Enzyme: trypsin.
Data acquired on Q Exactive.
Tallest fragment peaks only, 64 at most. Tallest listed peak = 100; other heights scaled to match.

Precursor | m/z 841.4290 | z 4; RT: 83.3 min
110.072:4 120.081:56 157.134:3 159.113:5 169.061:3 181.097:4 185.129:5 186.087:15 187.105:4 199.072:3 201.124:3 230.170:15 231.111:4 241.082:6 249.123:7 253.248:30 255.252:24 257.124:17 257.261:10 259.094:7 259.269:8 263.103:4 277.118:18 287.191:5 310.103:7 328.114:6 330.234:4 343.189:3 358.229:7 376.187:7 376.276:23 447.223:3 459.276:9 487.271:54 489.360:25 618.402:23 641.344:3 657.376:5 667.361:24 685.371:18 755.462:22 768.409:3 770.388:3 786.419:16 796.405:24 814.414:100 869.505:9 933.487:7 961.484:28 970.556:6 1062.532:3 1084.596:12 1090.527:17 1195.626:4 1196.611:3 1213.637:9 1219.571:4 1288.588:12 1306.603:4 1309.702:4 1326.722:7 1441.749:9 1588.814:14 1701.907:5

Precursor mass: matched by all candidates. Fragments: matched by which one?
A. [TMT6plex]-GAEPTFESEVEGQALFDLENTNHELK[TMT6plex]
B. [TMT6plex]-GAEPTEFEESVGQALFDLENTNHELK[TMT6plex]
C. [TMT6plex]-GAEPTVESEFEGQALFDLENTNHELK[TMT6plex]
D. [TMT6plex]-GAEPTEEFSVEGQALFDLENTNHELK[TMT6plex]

B, that is, [TMT6plex]-GAEPTEFEESVGQALFDLENTNHELK[TMT6plex].

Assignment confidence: firm
Fragment annotation:
| m/z | ion |
|---|---|
| 376.28 | y1+ |
| 489.36 | y2+ |
| 618.40 | y3+ |
| 755.46 | y4+ |
| 869.51 | y5+ |
| 970.56 | y6+ |
| 1084.60 | y7+ |
| 1213.64 | y8+ |
| 1326.72 | y9+ |
| 1441.75 | y10+ |
| 1588.81 | y11+ |
| 1701.91 | y12+ |
| 287.19 | b1+ |
| 358.23 | b2+ |
| 487.27 | b3+ |
| 685.37 | b5+ |
| 814.41 | b6+ |
| 961.48 | b7+ |
| 1090.53 | b8+ |
| 1219.57 | b9+ |
| 1306.60 | b10+ |
| 1195.63 | y8-H2O+ |
| 1196.61 | y8-NH3+ |
| 1309.70 | y9-NH3+ |
| 667.36 | b5-H2O+ |
| 796.41 | b6-H2O+ |
| 1288.59 | b10-H2O+ |
| 330.23 | a2+ |
| 459.28 | a3+ |
| 657.38 | a5+ |
| 786.42 | a6+ |
| 933.49 | a7+ |
| 1062.53 | a8+ |
| 157.13 | int AL-CO |
| 185.13 | int AL |
| 186.09 | int GQ |
| 241.08 | int EE-H2O |
| 249.12 | int EF-CO |
| 257.12 | int GQA |
| 259.09 | int EE |
| 263.10 | int FD |
| 277.12 | int EF |
| 376.19 | int LFD |
| 447.22 | int ALFD |
| 110.07 | H immonium |
| 120.08 | F immonium |
| 230.17 | whole tag |